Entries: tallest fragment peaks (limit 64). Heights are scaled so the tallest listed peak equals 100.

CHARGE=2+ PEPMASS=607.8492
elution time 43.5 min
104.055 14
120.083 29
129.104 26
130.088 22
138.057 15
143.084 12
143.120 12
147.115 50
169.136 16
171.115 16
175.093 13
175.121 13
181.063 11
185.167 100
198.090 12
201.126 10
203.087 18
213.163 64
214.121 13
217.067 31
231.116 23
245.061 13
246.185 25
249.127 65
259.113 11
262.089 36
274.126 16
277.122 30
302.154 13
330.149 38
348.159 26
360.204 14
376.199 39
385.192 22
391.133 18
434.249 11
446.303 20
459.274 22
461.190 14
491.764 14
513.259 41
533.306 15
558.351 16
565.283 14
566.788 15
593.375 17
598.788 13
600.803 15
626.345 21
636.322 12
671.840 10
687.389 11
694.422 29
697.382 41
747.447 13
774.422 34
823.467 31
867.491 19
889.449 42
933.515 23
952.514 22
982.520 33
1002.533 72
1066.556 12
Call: LVLDSEVVANR
Estimated probability: 99%
Precursor error: +14.1 ppm
Matched intensity: 24%
Bonds covered: 7 of 10
Protein match: SDR family oxidoreductase (RAK27_05815, A0AAW9K353)
Taxon: Carnobacterium maltaromaticum
Precursor neutral mass: 1213.684 Da
Assignments: 175.121 is y1; 360.204 is y3; 459.274 is y4; 687.389 is y6; 774.422 is y7; 889.449 is y8; 1002.533 is y9; 213.163 is b2; 185.167 is a2
Looks chimeric with: EFAM(+15.99)AAAMNGIALHGGSR (3+, m/z 607.30): 277.122 is b2; 348.159 is b3; 376.199 is y4; 513.259 is y5; 626.345 is y6; 697.382 is y7; 867.491 is y9

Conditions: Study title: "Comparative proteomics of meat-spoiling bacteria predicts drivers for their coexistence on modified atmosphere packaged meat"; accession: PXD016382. Sample conditions: material: bacterial cells; medium: meat simulation medium; time: exponential growth phase. Cleaved with trypsin. Instrument: Q Exactive HF-X (fragmentation by HCD).